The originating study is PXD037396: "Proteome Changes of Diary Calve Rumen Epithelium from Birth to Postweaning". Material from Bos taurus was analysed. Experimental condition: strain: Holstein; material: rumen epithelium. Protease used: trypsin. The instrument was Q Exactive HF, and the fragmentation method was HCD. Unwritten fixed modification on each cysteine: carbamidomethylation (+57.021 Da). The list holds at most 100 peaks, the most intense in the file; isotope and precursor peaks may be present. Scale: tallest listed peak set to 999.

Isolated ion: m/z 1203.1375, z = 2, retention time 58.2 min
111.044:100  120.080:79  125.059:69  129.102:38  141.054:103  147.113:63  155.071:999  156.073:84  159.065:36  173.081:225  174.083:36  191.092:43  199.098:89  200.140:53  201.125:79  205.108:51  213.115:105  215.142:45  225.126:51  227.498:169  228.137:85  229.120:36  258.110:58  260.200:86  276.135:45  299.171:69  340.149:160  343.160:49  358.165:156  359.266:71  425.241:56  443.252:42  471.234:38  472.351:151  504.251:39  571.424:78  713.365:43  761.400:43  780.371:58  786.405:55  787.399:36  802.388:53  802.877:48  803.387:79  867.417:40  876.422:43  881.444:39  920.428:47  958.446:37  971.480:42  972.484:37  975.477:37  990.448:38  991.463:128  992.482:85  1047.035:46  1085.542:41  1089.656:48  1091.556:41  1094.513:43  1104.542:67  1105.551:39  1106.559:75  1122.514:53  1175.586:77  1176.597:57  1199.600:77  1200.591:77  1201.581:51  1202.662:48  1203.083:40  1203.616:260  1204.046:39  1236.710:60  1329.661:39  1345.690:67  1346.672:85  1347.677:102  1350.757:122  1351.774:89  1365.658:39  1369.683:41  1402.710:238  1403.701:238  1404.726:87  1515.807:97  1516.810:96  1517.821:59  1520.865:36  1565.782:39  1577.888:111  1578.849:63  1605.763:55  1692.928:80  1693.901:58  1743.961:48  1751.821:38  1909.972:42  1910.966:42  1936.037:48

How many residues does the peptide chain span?
21 residues long.

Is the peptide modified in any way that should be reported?
No, none.

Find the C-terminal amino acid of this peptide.
Lysine, i.e. K.

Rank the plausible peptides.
{"ELDINQDGGINFEEFLVLVIK": 0.99}

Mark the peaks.
imm. F 120.080, y1-H2O 129.102, y1 147.113, a2 215.142, b2-H2O 225.126, y2 260.200, b3-H2O 340.149, DIN internal 343.160, b3 358.165, y3 359.266, y4 472.351, y5 571.424, y9 1089.656, y10 1236.710, y11 1350.757, y13 1520.865, y14 1577.888, y15 1692.928

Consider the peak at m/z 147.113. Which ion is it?
m/z 147.113 is labelled y1, which refers to the last residue (K), charge 1+.

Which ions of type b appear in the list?
b3.